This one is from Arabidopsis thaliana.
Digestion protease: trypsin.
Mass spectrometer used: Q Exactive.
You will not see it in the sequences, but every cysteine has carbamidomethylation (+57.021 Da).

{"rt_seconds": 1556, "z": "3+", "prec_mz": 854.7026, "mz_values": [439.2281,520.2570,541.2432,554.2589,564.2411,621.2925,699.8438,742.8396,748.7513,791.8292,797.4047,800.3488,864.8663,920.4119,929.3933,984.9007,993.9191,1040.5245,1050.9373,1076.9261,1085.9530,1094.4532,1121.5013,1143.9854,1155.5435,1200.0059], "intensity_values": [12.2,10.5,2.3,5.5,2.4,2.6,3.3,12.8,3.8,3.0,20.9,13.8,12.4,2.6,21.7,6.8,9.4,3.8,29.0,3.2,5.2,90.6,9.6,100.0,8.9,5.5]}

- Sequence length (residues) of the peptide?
  It contains 21 residues.

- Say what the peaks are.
  y3 (439.2281), y8 2+ (520.2570), y4 (554.2589), y10 2+ (621.2925), y12 2+ (742.8396), y13-NH3 2+ (791.8292), y13 2+ (800.3488), y14 2+ (864.8663), y15 2+ (929.3933), y16-H2O 2+ (984.9007), y16 2+ (993.9191), y17 2+ (1050.9373), y18-NH3 2+ (1085.9530), y18 2+ (1094.4532), b19 2+ (1143.9854)

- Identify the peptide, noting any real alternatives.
  FQVSNEEEDNESDTRIDDYTR - 0.99

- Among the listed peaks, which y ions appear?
  y3, y4, y8, y10, y12, y13, y14, y15, y16, y17 and y18.

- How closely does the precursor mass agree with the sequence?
  The calculated value is m/z 854.7003, and the resulting error is +2.7 ppm.

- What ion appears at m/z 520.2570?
  The peak at m/z 520.2570 comes from y8 2+, that is, the last 8 residues (TRIDDYTR), charge 2+.

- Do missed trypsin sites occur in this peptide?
  The missed-cleavage count is 1, with no cut after R15.